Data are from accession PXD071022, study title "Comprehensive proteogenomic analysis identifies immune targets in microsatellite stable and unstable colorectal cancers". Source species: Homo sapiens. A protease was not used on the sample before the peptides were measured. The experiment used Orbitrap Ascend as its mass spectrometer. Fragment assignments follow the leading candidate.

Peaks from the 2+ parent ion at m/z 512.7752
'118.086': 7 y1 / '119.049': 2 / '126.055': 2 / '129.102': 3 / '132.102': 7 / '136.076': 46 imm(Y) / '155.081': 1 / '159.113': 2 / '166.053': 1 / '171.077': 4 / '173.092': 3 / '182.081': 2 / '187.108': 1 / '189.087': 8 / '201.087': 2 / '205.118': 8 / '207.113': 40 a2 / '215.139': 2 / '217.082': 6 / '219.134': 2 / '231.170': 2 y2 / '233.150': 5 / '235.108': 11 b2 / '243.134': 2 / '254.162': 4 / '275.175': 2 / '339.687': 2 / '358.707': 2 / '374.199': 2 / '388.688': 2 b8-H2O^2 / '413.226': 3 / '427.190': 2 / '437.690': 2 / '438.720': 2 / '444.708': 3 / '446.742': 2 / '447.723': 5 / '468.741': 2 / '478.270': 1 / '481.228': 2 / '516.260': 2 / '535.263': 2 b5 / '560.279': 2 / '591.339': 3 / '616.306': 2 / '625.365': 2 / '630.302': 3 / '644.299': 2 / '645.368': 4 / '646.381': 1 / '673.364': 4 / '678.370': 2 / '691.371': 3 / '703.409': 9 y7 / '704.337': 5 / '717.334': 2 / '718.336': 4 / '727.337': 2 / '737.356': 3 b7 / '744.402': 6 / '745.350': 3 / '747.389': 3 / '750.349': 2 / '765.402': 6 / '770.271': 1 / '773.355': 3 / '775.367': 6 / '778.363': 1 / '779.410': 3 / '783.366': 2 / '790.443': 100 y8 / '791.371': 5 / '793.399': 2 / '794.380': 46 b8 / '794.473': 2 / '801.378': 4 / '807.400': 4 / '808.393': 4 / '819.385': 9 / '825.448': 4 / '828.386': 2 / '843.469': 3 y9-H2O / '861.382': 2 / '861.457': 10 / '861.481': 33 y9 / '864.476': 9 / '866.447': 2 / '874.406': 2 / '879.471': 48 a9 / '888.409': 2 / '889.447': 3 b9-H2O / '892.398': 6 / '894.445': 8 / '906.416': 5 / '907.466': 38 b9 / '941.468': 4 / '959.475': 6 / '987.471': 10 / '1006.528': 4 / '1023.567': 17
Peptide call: YASGRTTGIV (0.99)
PTMs: none; Monoisotopic mass: 1023.5349 Da; Mass error: +0.9 ppm; Matched intensity: 57%; Backbone bonds with an ion: 7 of 9; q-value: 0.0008; Neutral mass: 1023.536 Da